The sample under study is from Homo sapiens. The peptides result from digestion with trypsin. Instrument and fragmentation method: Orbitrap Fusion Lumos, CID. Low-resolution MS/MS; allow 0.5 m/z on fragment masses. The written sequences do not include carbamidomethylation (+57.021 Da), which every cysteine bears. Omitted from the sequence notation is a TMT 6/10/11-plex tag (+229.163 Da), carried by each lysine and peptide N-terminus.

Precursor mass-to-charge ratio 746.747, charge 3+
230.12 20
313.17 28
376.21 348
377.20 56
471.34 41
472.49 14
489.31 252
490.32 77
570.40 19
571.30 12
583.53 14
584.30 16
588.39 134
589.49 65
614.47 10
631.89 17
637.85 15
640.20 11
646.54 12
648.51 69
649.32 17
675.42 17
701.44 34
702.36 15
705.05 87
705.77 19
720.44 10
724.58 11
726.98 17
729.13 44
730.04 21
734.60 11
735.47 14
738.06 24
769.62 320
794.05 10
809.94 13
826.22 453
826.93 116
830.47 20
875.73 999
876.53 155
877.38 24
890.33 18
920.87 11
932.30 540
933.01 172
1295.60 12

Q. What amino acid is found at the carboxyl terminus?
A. Lysine, written K.

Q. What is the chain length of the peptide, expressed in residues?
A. The peptide has 16 residues.

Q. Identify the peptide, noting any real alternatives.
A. EASSASQFEELEIVLK
Estimated confidence: firm

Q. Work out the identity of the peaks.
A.
b14^2	875.73
b15^2	932.30
b13^2	826.22
y1	376.21
b12^2	769.62
y2	489.31
y3	588.39
b11^2	705.05
y2 13C	490.32
b10^2	648.51
y3 13C	589.49
y1 13C	377.20
y2-H2O	471.34
y4	701.44
y4 13C	702.36
y2-H2O 13C	472.49

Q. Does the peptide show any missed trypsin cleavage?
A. Missed cleavages: none.

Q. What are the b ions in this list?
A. b10, b11, b12, b13, b14 and b15.

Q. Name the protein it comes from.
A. Kinectin (KTN1, Q86UP2), residues 921 to 936.

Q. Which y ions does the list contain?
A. y1, y2, y3 and y4.